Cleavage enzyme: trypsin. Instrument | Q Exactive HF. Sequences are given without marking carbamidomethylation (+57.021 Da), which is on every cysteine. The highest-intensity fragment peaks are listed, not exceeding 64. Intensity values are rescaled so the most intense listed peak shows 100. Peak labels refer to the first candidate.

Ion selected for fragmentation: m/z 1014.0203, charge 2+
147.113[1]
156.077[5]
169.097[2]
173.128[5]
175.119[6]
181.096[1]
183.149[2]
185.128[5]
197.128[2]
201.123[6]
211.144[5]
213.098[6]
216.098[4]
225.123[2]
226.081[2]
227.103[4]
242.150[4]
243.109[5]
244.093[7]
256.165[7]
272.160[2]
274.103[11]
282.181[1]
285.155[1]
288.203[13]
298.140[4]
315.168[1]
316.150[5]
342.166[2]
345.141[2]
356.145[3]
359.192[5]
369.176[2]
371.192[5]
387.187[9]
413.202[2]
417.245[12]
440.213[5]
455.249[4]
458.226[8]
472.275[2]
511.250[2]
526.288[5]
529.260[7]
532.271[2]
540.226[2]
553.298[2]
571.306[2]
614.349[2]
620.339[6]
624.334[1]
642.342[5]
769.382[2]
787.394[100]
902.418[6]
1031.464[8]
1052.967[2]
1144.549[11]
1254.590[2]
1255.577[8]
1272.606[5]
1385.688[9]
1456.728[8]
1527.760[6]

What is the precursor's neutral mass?
2026.026 Da, which is the difference m/z − 1.00728 multiplied by 2.

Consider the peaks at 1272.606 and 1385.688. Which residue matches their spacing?
The interval measures 113.082 and matches leucine or isoleucine (L/I), residue mass 113.084.

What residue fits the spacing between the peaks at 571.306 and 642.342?
The peaks are 71.036 apart, matching alanine (A) with residue mass 71.037.

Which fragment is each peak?
173.128: a2; 175.119: y1; 185.128: int AL; 201.123: b2; 242.150: int LQ; 256.165: int ALA; 274.103: int SDA; 288.203: y2; 298.140: b3-H2O; 316.150: b3; 359.192: a4; 369.176: b4-H2O; 371.192: int QIE; 387.187: b4; 417.245: y3; 532.271: y4; 553.298: b6-H2O; 571.306: b6; 614.349: a7; 624.334: b7-H2O; 642.342: b7; 769.382: y7-H2O; 787.394: y7; 902.418: y8; 1031.464: y9; 1144.549: y10; 1254.590: y11-H2O; 1255.577: y11-NH3; 1272.606: y11; 1385.688: y12; 1456.728: y13; 1527.760: y14

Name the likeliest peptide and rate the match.
1. LSDALAALQIEDPSADELR (very strong)